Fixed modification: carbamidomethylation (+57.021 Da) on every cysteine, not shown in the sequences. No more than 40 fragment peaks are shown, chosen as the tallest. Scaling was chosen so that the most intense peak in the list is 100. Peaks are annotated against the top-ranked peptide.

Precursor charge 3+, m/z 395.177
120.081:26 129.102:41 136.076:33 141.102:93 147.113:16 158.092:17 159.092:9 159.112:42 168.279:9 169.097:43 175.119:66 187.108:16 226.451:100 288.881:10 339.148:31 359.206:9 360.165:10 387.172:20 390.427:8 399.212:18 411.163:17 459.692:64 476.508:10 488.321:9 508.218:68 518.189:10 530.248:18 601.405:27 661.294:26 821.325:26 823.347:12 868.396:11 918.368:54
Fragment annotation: y1 175.119, y3 399.212, y4 530.248, y5 661.294, y6 821.325, y6++ 411.163, y7 918.368, y7++ 459.692, y8++ 508.218, y8+++ 339.148, b2 169.097, y1-NH3 158.092, a2 141.102
Rank 1: PAPPCMMHSR, probability 0.99
Modifications: only the fixed ones
Calculated monoisotopic mass: 1182.5096 Da
Backbone bonds with an ion: 7 of 9
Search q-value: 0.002
From protein: Tubulointerstitial nephritis antigen-like (TINAGL1, Q9GZM7)
Position in protein: 305-314
Measured neutral mass: 1182.509 Da
Termini: one end was not made by the enzyme

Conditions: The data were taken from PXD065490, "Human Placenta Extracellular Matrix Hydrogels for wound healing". The biological material was derived from Homo sapiens. The digest was prepared with trypsin. The spectra were recorded on Orbitrap Exploris 480.